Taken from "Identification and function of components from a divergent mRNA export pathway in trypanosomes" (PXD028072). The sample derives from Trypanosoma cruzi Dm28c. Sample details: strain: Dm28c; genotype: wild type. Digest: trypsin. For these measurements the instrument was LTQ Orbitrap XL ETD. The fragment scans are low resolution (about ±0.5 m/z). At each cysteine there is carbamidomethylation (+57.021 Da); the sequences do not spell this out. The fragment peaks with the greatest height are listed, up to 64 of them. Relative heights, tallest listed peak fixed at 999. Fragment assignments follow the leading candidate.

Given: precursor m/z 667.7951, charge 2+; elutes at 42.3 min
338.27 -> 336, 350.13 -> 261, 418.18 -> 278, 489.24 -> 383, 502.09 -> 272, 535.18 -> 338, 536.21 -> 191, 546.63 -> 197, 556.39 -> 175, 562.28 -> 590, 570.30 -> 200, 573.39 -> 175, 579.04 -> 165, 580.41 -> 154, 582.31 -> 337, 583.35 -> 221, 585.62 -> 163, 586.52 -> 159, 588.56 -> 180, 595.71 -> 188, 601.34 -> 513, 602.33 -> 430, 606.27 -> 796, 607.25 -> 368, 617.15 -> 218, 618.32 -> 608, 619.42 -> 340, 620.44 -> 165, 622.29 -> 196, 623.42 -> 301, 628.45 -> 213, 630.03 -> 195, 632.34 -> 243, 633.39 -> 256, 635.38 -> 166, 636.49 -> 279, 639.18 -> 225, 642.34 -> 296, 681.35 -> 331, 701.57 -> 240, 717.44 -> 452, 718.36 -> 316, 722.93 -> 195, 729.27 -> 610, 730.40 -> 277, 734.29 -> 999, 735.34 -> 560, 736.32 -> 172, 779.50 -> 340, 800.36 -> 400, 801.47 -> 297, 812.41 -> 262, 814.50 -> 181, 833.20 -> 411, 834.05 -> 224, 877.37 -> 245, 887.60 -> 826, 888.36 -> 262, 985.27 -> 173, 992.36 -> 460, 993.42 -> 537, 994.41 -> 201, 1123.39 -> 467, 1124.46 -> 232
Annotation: y(3) = 350.13, y(5) = 535.18, y(6) = 606.27, y(7) = 734.29, y(8) = 833.20, y(9) = 993.42, b(4) = 502.09, b(5) = 601.34, b(6) = 729.27, b(7) = 800.36, a(5) = 573.39, y(6) 13C = 607.25, b(6) 13C = 730.40, y(7) 13C = 735.34, y(8) 13C = 834.05, y(9) 13C = 994.41
Proposed peptide: EIVCVQAGQCGN
Chance of being right: 99%
Next best: none close
Modifications: only the fixed ones | Monoisotopic mass: 1333.5755 Da | Precursor error: +0.1 ppm | Intensity explained: 34% | Bonds covered: 6 of 11 | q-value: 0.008 | Precursor neutral mass: 1333.576 Da | Peptide ends: one end was not made by the enzyme